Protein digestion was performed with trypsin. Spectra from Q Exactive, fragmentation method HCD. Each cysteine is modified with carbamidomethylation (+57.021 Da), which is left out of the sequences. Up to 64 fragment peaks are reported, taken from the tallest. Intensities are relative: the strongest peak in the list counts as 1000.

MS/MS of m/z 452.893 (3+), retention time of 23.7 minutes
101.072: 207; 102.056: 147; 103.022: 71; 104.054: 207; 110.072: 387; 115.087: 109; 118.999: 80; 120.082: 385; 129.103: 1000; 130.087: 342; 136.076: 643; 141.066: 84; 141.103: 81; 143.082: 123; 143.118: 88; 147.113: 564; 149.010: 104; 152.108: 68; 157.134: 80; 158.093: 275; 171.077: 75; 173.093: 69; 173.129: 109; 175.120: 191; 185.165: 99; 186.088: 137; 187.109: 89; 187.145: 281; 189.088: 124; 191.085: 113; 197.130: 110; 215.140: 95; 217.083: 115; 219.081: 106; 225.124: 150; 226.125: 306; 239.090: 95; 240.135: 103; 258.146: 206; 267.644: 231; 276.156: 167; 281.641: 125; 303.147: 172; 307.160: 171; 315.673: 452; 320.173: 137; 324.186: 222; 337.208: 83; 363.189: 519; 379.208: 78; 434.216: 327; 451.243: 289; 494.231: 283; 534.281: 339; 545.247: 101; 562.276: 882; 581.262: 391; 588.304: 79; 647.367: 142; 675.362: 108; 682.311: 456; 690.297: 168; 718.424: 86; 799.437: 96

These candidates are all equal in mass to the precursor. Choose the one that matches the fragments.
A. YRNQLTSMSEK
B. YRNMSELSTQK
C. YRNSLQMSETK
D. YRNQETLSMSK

The answer is YRNQLTSMSEK, option A. Per candidate, the matched b and y ions number 11 for A, 3 for B, 3 for C and 5 for D.

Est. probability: 0.99
Labelled peaks: immonium Q (101.072), immonium E (102.056), immonium M (104.054), y1-H2O+ (129.103), y1-NH3+ (130.087), immonium Y (136.076), y1+ (147.113), internal-TS-H2O (171.077), y3-H2O++ (173.093), internal-LT-CO (187.145), internal-TS (189.088), internal-SM-CO (191.085), internal-LT-H2O (197.130), internal-LT (215.140), internal-SE (217.083), internal-SM (219.081), y2-H2O+ (258.146), y2+ (276.156), b4++ (281.641), b2-NH3+ (303.147), b2+ (320.173), y3+ (363.189), b3+ (434.216), y4+ (494.231), a4+ (534.281), b4-NH3+ (545.247), b4+ (562.276), y5+ (581.262), y10-H2O++ (588.304), a5+ (647.367), b5+ (675.362), y6+ (682.311)